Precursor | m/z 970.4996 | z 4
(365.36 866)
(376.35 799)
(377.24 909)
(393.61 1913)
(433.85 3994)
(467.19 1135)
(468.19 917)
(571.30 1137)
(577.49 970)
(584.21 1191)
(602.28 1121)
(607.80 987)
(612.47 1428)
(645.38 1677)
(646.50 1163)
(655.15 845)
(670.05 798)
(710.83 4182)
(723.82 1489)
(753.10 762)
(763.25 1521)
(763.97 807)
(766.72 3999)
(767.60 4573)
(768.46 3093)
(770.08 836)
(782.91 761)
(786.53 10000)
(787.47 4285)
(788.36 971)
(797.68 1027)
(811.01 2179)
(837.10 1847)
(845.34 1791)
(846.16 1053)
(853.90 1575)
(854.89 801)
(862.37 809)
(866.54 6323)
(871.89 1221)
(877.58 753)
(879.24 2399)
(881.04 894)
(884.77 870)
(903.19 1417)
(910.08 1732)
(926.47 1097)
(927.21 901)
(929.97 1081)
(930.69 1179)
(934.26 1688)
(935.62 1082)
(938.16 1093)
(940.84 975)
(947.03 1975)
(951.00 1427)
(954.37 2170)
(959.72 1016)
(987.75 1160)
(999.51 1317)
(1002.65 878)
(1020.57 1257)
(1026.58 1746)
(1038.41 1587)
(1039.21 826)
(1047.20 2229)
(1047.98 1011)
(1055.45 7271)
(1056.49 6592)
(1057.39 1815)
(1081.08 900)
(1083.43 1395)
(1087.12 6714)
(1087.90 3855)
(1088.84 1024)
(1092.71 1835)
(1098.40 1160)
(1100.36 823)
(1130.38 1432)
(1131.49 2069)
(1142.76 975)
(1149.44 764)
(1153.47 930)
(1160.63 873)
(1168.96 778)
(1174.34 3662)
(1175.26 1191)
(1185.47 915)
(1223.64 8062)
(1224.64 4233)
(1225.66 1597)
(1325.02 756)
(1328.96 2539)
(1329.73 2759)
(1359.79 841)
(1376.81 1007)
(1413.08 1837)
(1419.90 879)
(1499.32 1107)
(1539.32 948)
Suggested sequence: [TMT6plex]-ILDPNSGEPAPVLSSPT[Phospho]PTDLSTFLSFPSPEK[TMT6plex] (0.40) / [TMT6plex]-ILDPNSGEPAPVLSS[Phospho]PTPTDLSTFLSFPSPEK[TMT6plex] (0.15) / [TMT6plex]-ILDPNSGEPAPVLSSPTPT[Phospho]DLSTFLSFPSPEK[TMT6plex] (0.15) / [TMT6plex]-ILDPNSGEPAPVLSSPTPTDLS[Phospho]TFLSFPSPEK[TMT6plex] (0.10)
Positional isomers that this scan does not fully resolve.
Precursor neutral mass: 3877.969 Da
Identified fragments for the leading candidate:
* 376.35 = y1
* 571.30 = b3
* 602.28 = y3
* 786.53 = y5
* 787.47 = y5 isotope
* 926.47 = b7
* 1020.57 = y7
* 1055.45 = b8
* 1087.12 = y17 2+
* 1149.44 = b20 2+
* 1174.34 = y19 2+
* 1223.64 = b10
* 1224.64 = b10 isotope
* 1325.02 = b24-H3PO4 2+
* 1328.96 = y22 2+
* 1413.08 = y24 2+
* 1419.90 = b12

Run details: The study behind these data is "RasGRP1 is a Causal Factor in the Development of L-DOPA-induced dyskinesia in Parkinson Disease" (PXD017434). Sample: Mus musculus. The sample: material: striatum; treatment: L-DOPA; extract: phosphopeptide enrichment (Fe-NTA). The peptides come from proteins digested with trypsin. Instrument: Orbitrap Fusion; fragmentation: CID. Fragment tolerance: 0.5 m/z.